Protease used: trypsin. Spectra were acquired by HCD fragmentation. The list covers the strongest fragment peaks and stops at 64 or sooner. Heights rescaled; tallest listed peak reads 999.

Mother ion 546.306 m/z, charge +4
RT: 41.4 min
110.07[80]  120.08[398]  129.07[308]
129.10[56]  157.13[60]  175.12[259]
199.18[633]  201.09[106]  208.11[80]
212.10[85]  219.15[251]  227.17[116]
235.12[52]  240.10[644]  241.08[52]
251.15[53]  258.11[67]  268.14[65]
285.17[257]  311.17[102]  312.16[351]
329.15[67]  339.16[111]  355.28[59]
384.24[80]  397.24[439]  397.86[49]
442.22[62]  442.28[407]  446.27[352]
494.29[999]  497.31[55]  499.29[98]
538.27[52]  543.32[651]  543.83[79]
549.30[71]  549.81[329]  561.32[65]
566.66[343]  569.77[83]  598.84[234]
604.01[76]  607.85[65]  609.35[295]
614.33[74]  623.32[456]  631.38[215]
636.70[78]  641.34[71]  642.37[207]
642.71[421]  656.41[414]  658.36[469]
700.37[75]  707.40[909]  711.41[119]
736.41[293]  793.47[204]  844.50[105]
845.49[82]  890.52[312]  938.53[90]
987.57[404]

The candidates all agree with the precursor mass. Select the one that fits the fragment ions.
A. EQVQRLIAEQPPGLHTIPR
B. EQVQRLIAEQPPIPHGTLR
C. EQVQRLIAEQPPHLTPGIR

Choice C, EQVQRLIAEQPPHLTPGIR.

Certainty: confident
Fragment assignments:
110.07 → Imm-H
175.12 → y(1)
199.18 → internal LI-CO
201.09 → internal AE
227.17 → internal LI
235.12 → internal PH
240.10 → b(2)-H2O
241.08 → b(2)-NH3
251.15 → internal HL
258.11 → b(2)
285.17 → internal QR
312.16 → b(5)-H2O++
329.15 → internal AEQ
339.16 → b(3)-H2O
384.24 → internal VQR
397.24 → y(7)++
442.28 → y(4)
494.29 → y(9)++
543.32 → y(5)
549.81 → y(10)-NH3++
566.66 → y(15)+++
609.35 → y(16)+++
614.33 → y(11)-NH3++
623.32 → b(5)-H2O
641.34 → b(5)
642.37 → y(17)+++
642.71 → y(17)+++ isotope
656.41 → y(6)
658.36 → y(12)++
736.41 → b(6)-H2O
793.47 → y(7)
890.52 → y(8)
938.53 → b(8)
987.57 → y(9)